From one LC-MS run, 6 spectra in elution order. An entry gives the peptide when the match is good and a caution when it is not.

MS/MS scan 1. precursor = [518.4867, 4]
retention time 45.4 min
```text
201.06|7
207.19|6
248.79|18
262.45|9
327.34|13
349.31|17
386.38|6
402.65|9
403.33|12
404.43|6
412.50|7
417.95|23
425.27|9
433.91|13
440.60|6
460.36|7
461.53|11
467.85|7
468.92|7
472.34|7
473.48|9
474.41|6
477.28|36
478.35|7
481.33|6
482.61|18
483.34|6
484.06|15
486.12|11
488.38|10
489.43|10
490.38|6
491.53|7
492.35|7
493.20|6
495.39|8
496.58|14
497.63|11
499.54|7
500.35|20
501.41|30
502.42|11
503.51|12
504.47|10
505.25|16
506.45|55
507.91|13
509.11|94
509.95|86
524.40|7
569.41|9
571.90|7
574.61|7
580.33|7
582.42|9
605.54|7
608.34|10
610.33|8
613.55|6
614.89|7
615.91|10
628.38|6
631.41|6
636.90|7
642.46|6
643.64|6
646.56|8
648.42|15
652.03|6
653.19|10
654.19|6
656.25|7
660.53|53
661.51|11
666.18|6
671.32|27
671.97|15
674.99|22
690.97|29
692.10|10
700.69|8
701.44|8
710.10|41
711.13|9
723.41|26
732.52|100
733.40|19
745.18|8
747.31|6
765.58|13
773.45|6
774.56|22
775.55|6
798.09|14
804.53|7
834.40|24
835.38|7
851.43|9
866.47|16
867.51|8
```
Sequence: unassigned
Neutral mass: 2069.918 Da

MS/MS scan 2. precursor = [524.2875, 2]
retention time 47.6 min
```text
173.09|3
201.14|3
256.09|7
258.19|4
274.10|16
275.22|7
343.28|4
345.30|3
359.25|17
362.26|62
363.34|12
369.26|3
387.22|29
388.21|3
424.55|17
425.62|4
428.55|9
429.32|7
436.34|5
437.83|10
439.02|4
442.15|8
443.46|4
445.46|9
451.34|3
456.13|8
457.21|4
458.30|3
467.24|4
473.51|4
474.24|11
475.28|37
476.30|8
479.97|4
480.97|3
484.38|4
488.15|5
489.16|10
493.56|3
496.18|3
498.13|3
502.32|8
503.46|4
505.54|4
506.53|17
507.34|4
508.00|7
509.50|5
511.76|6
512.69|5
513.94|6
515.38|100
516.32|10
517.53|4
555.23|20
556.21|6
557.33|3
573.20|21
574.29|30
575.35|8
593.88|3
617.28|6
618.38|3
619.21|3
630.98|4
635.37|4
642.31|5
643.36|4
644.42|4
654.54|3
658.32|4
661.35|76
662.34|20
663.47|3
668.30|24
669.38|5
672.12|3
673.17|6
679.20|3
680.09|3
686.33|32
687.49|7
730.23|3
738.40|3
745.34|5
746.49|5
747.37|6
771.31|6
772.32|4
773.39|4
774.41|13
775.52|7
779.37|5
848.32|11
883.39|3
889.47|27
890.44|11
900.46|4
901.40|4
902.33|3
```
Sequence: ASN[Deamidated]LSVISQK
Posterior probability: 0.99
PTMs: deamidation on N3; Precursor error: -0.3 ppm; Neutral mass: 1046.560 Da
Ion assignments: 515.38 = precursor-H2O(2+); 661.35 = y6; 362.26 = y3; 475.28 = y4; 686.33 = b7; 574.29 = y5; 387.22 = b4; 889.47 = y8; 668.30 = b7-H2O; 573.20 = b6; 662.34 = y6 iso1; 555.23 = b6-H2O; 359.25 = a4; 274.10 = b3; 774.41 = y7; 363.34 = y3 iso1; 474.24 = b5; 890.44 = y8 iso1; 445.46 = y8(2+); 575.35 = y5 iso1; 476.30 = y4 iso1; 456.13 = b5-H2O; 256.09 = b3-H2O; 775.52 = y7 iso1; 687.49 = b7 iso1; 773.39 = b8; 388.21 = b4 iso1; 883.39 = b9-H2O

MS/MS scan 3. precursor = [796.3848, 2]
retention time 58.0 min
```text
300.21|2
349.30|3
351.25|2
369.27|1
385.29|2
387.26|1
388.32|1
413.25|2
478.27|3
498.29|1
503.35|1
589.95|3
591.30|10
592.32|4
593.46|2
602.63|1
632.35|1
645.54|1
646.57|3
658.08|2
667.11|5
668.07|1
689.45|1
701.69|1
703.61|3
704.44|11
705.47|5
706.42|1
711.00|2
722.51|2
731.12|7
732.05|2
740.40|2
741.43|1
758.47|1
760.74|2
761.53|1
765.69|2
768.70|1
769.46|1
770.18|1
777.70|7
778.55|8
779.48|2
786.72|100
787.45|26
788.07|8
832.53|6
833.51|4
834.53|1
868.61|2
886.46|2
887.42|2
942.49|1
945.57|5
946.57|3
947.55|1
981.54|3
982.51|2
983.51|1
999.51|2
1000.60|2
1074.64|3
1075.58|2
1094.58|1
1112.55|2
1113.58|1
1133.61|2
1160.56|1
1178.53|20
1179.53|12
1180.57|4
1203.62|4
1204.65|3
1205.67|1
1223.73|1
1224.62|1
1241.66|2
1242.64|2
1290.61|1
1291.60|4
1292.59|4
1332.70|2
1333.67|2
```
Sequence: ANNLPC[Carbamidomethyl]MTADDLKK via the M+1 peak
Posterior probability: 0.99
PTMs: carbamidomethylation on C6; Neutral mass: 1590.755 Da (M+1 peak)
Ion assignments: 786.72 = precursor-H2O(2+); 1178.53 = y10; 1179.53 = y10 iso1; 1203.62 = b11; 1291.60 = y11; 1292.59 = y11 iso1; 646.57 = y11(2+); 1204.65 = b11 iso1; 703.61 = y12(2+); 589.95 = y10(2+); 413.25 = b4

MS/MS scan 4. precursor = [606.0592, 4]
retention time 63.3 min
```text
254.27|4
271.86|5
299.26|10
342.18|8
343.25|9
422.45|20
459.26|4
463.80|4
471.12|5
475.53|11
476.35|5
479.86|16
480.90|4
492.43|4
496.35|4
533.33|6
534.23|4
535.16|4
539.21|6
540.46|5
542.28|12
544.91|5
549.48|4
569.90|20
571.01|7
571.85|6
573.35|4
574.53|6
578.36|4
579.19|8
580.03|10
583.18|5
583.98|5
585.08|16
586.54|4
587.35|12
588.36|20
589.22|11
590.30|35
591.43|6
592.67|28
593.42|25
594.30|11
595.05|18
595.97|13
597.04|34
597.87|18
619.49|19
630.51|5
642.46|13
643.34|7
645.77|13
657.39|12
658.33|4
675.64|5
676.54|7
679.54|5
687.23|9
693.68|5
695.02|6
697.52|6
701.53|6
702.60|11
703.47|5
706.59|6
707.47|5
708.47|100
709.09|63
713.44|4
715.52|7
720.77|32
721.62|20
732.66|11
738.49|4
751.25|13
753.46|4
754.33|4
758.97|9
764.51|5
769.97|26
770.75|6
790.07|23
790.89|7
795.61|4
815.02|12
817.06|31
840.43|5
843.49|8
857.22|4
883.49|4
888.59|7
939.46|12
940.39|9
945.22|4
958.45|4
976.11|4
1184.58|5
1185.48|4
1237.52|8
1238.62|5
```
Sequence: [Carbamidomethyl]-LKPHLM[Oxidation]SEEVPEDWDAKPVK
Posterior probability: 0.70
Neutral mass: 2420.208 Da
Ion assignments: 708.47 = y18(3+); 592.67 = y10(2+) or y15(3+); 790.07 = b13(2+); 422.45 = y7(2+); 569.90 = b9(2+); 619.49 = b10(2+); 479.86 = y8(2+); 642.46 = y11(2+); 751.25 = y19(3+); 815.02 = y14(2+); 542.28 = y5; 657.39 = y6; 732.66 = b12(2+); 299.26 = b2; 343.25 = y3; 1237.52 = b10; 843.49 = y7; 888.59 = y15(2+); 533.33 = b4; 1184.58 = y10; 1238.62 = b10 iso1; 1185.48 = y10 iso1; 658.33 = y6 iso1; 958.45 = y8; 976.11 = b16(2+)

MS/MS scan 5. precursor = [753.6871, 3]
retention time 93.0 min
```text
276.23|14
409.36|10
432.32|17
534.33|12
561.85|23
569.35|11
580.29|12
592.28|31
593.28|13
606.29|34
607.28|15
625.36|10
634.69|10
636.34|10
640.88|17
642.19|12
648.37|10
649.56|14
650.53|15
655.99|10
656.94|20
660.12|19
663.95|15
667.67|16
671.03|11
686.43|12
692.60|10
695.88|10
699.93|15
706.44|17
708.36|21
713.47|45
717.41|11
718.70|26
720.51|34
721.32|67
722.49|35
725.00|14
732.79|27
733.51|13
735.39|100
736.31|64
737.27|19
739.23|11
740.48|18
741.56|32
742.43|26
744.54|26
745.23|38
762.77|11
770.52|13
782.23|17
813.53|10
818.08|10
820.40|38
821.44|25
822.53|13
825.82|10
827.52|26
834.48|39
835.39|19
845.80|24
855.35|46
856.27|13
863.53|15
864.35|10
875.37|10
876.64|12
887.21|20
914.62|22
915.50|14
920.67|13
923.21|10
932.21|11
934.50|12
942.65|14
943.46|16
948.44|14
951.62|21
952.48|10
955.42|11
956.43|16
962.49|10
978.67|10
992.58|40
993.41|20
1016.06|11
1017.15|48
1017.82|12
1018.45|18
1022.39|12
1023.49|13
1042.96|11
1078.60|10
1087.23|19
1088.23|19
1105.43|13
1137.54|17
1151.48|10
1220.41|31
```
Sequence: ILAVHPEDFDC[Carbamidomethyl]QVE[Methyl]C[Carbamidomethyl]GVTR
Posterior probability: 0.90
PTMs: carbamidomethylation on C11, methylation on E14 and carbamidomethylation on C15; Precursor error: -2.9 ppm; Neutral mass: 2258.039 Da
Ion assignments: 735.39 = y6; 1017.15 = y17(2+); 713.47 = b12(2+); 992.58 = b17(2+); 834.48 = y7; 592.28 = y5; 561.85 = y9(2+); 914.62 = b15(2+); 835.39 = y7 iso1; 1137.54 = b10; 432.32 = y4; 863.53 = y14(2+); 649.56 = b11(2+); 276.23 = y2; 593.28 = y5 iso1; 534.33 = b5; 1042.96 = b18(2+); 569.35 = b10(2+); 932.21 = y15(2+); 875.37 = b8; 962.49 = y8

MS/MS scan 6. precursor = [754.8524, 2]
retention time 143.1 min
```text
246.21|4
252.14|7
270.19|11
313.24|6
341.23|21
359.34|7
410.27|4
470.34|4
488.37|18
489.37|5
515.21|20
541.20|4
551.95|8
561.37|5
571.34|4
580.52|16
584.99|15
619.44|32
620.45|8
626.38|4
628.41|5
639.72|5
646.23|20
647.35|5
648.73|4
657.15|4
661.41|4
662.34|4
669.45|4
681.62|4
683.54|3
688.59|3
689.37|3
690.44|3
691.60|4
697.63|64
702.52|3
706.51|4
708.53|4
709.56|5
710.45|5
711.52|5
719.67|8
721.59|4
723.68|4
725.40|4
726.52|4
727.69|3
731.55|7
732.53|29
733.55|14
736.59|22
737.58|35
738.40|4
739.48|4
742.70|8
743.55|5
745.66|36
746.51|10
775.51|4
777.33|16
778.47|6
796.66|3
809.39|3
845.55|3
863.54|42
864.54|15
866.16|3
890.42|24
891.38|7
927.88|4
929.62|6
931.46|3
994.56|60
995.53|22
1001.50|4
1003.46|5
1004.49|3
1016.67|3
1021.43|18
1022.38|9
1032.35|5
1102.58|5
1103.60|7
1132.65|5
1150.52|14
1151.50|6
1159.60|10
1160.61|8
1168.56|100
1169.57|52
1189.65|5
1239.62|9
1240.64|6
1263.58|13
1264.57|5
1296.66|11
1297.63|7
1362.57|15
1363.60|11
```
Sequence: DPGAC[Propionamide]MMLMELVK
Posterior probability: 0.90
PTMs: propionamide on C5; Precursor error: -0.3 ppm; Neutral mass: 1507.690 Da
Ion assignments: 1168.56 = y9; 697.63 = y12(2+); 994.56 = y8; 1169.57 = y9 iso1; 863.54 = y7; 745.66 = precursor-H2O(2+); 619.44 = y5; 732.53 = y6; 890.42 = b8; 995.53 = y8 iso1; 341.23 = b4; 646.23 = b6; 515.21 = b5; 488.37 = y4; 1021.43 = b9; 777.33 = b7; 1362.57 = b12; 584.99 = y9(2+); 864.54 = y7 iso1; 733.55 = y6 iso1; 1150.52 = b10; 1263.58 = b11; 1363.60 = b12 iso1; 270.19 = b3; 1296.66 = y11; 1239.62 = y10; 1022.38 = b9 iso1; 620.45 = y5 iso1; 1297.63 = y11 iso1; 891.38 = b8 iso1; 359.34 = y3; 252.14 = b3-H2O; 778.47 = b7 iso1; 1240.64 = y10 iso1; 313.24 = a4; 1003.46 = b9-H2O; 1264.57 = b11 iso1; 647.35 = b6 iso1; 489.37 = y4 iso1; 246.21 = y2; 470.34 = y4-H2O; 845.55 = y7-H2O; 1004.49 = b9-H2O iso1

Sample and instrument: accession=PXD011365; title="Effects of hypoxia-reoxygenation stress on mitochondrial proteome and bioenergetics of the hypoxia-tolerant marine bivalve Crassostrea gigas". This one is from Magallana gigas. The study asks how hypoxia-reoxygenation stress changes mitochondrial function and the mitochondrial proteome and phosphoproteome of the hypoxia-tolerant Pacific oyster. Gill mitochondria from oysters exposed to normoxia (control), 24 h hypoxia, or hypoxia followed by 1 h reoxygenation were analysed. Total mitochondrial proteome (n=3 per condition) and phosphoprotein-enriched fractions (n=5 per condition) were measured. Experimental condition: material: gill mitochondria; extract: phosphoprotein-enriched mitochondrial proteins. Protein cleavage by trypsin. Method used for fragmentation: CID. MS2 resolution: low (0.5 m/z tolerance).